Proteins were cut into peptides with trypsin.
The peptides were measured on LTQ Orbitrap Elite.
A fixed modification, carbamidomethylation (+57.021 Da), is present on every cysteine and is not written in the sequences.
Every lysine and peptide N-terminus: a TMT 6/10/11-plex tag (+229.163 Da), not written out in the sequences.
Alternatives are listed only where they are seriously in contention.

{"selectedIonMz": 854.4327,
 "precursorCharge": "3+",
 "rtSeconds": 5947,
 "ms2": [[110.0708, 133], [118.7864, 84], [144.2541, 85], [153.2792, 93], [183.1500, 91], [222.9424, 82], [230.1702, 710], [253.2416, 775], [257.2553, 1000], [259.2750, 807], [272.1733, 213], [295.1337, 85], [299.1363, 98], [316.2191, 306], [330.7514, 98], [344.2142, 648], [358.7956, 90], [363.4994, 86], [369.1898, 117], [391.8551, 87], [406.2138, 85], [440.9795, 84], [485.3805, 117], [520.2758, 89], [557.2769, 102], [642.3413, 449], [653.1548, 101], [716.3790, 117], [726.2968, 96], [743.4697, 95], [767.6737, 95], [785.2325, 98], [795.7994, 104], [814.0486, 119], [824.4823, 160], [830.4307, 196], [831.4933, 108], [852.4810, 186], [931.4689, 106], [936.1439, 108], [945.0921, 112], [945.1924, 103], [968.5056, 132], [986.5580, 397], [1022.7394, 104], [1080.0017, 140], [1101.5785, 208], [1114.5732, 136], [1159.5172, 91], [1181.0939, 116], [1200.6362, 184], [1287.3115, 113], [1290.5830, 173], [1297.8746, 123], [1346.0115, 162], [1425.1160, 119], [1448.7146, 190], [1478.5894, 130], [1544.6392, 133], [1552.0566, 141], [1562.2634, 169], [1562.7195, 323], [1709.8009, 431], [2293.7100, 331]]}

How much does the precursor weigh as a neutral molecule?
It is 2560.276 Da, since (m/z − 1.00728) × 3 gives that value.

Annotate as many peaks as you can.
y2 +PR at 272.1733 | y4 +KN at 743.4697 | y6 +NE at 986.5580 | y7 +D at 1101.5785 | y8 +V at 1200.6362 | y11 +DSC at 1562.7195 | y12 +F at 1709.8009 | b1 +N at 344.2142 | b4 +PNS at 642.3413 | b6 +PL at 852.4810 | b8 +FD at 1114.5732 | y3-NH3 at 369.1898 | a1 at 316.2191 | a6 at 824.4823 | int. PNS at 299.1363 | int. DNEK at 716.3790 | intact tag at 230.1702

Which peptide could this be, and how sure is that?
NPNSPLFDSCVDNEKNPR
Chance of being right: 0.99

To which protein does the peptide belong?
Poly [ADP-ribose] polymerase (MGAL_10B083871, A0A8B6CDI4), residues 976 to 993.

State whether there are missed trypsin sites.
The missed-cleavage count is 1, with no cut after K15.

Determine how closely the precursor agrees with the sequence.
A theoretical m/z of 854.4321 puts the error at +0.7 ppm.

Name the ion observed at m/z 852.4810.
That peak, m/z 852.4810, is b6: the first 6 residues (NPNSPL), charge 1+.